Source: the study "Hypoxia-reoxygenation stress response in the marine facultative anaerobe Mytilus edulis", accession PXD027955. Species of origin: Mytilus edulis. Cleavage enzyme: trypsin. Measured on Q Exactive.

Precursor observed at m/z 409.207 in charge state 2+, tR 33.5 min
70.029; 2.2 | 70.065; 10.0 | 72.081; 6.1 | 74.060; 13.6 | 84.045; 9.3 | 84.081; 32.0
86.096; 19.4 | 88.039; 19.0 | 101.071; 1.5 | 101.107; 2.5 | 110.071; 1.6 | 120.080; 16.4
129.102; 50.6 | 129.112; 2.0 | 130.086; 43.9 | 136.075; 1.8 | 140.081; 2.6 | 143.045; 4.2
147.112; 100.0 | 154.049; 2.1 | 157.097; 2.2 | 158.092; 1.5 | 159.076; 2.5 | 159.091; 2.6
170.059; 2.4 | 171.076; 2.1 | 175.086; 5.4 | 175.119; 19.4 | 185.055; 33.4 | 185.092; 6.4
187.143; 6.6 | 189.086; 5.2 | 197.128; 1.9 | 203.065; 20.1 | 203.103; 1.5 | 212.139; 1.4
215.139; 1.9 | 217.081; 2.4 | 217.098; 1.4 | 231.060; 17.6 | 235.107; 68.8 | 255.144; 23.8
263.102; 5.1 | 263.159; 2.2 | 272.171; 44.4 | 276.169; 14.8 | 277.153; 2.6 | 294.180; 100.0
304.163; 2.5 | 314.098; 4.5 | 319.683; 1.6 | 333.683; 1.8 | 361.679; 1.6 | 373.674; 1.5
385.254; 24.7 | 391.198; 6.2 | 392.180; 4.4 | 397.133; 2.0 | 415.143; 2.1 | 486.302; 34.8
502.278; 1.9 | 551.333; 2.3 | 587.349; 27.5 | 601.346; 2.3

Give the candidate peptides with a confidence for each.
DDTTLPR (confidence 98%)

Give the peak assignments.
175.119 (y1); 272.171 (y2); 385.254 (y3); 486.302 (y4); 587.349 (y5); 294.180 (y5++); 231.060 (b2); 158.092 (y1-NH3); 255.144 (y2-NH3); 314.098 (b3-H2O); 415.143 (b4-H2O); 88.039 (a1); 203.065 (a2); 185.092 (TT-H2O internal); 187.143 (TL-CO internal); 189.086 (DT-CO internal); 197.128 (TL-H2O internal); 203.103 (TT internal); 215.139 (TL internal); 217.081 (DT internal); 70.065 (immonium P); 74.060 (immonium T); 86.096 (immonium L/I); 129.112 (immonium R)

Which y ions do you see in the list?
y1, y2, y3, y4 and y5.

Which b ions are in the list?
b2.

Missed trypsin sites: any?
Zero missed sites.

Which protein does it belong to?
HECTD4 (MEDL_38185, A0A8S3STH9), residues 1268 to 1274; the same sequence is also encoded elsewhere (other genes: 2).